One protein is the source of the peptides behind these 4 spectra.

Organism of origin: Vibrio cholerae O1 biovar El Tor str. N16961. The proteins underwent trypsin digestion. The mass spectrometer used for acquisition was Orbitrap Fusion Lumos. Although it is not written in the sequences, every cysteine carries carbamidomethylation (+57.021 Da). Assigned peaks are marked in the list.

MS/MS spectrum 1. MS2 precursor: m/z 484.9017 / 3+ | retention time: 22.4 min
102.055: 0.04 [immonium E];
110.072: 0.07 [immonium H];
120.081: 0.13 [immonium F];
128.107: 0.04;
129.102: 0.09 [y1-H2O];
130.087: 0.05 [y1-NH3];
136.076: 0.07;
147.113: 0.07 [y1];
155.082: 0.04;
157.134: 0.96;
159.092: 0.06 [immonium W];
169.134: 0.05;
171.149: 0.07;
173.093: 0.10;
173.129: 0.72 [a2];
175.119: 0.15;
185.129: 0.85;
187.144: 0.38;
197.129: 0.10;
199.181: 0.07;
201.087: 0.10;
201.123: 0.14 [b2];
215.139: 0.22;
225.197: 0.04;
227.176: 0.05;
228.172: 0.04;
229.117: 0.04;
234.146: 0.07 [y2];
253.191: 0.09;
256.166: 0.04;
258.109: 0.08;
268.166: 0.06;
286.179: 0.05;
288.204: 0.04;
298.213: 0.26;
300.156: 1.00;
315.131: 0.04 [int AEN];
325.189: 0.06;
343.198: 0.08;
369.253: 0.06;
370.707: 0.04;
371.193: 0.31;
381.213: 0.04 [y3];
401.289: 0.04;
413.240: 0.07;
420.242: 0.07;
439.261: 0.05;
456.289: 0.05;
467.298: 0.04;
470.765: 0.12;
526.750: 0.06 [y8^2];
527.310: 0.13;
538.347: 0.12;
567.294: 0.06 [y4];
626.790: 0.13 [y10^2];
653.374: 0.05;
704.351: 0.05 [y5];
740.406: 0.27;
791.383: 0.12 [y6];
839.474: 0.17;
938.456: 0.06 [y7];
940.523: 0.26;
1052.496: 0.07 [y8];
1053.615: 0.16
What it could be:
* SIAENFSHWFSK | very high, 99%

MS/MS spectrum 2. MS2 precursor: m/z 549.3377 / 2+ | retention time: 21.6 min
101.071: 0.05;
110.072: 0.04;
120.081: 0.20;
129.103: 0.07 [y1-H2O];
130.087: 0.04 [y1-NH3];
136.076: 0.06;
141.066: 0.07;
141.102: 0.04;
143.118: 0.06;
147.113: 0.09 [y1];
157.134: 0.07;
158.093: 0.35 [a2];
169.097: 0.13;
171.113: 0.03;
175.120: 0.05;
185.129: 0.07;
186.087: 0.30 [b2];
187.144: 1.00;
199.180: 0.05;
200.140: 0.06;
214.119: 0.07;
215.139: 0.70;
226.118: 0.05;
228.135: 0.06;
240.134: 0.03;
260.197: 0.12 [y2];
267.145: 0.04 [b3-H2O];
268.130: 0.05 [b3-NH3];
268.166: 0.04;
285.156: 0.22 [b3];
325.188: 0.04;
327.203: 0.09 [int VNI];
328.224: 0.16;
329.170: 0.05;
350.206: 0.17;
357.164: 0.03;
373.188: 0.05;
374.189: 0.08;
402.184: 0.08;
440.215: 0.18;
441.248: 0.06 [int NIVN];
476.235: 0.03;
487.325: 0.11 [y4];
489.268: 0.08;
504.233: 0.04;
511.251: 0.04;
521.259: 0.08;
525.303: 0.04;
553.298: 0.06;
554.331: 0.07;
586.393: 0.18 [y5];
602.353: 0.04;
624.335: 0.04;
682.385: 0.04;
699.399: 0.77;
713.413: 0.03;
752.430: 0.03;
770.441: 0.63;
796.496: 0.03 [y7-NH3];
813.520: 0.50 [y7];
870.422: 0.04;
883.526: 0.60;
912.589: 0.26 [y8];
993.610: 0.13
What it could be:
* NAVNIVNIIK | very high, 99%

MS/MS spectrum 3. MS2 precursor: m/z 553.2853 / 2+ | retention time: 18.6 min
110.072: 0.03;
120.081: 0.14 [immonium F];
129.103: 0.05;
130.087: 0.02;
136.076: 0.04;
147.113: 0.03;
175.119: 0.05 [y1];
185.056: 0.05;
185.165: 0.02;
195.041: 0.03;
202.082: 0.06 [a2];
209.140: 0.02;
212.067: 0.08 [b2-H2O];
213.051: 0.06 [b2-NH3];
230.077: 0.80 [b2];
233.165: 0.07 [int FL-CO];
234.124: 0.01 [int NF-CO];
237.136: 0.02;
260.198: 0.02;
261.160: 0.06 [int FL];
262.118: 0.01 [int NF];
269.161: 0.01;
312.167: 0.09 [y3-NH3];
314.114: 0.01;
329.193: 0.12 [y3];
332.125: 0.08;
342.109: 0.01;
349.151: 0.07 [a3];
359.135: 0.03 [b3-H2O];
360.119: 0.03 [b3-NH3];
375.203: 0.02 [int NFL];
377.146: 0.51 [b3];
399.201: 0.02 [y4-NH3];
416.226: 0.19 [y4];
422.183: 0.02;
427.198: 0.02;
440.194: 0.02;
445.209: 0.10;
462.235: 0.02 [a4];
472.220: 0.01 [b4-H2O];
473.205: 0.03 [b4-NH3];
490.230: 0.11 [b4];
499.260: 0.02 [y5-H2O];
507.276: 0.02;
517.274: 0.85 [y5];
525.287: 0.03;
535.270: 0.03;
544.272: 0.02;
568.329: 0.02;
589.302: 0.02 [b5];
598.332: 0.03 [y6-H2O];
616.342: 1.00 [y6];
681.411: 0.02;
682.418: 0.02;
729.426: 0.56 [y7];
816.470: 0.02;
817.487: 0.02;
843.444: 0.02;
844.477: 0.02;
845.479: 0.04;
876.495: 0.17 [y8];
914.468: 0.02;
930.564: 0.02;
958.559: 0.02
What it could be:
* DNFLVTSPGR | very high, 99%

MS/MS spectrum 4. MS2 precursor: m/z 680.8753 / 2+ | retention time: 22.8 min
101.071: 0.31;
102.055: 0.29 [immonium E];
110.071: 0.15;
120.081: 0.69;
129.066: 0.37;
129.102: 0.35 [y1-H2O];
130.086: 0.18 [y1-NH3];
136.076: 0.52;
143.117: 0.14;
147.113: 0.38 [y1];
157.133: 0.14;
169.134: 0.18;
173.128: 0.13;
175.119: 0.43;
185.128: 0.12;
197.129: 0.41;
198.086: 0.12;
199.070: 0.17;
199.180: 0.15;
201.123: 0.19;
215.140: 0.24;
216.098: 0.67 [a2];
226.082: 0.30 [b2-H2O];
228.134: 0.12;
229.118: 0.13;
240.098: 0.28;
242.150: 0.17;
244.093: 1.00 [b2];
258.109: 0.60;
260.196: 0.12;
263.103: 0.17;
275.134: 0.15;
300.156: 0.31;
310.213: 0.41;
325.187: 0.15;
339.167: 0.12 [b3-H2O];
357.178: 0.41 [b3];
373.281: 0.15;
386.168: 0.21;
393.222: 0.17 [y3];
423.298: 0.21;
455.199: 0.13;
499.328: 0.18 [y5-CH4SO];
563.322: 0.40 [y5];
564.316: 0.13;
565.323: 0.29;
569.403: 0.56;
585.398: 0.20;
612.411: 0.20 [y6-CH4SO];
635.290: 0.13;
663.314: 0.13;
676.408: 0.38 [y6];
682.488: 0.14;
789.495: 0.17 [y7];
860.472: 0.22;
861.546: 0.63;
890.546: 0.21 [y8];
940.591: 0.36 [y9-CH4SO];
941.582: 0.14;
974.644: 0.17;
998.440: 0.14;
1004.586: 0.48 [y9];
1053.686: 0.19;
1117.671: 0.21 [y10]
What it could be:
* NEINTLLGLM(+15.99)VK | high, 90%

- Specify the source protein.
  SecA-related protein (VC_A0628, Q9KLW3).

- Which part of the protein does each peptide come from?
  DNFLVTSPGR (36-45), SIAENFSHWFSK (46-57), NEINTLLGLMVK (63-74), NAVNIVNIIK (177-186).

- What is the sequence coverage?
  44 of 724 residues; coverage 6%.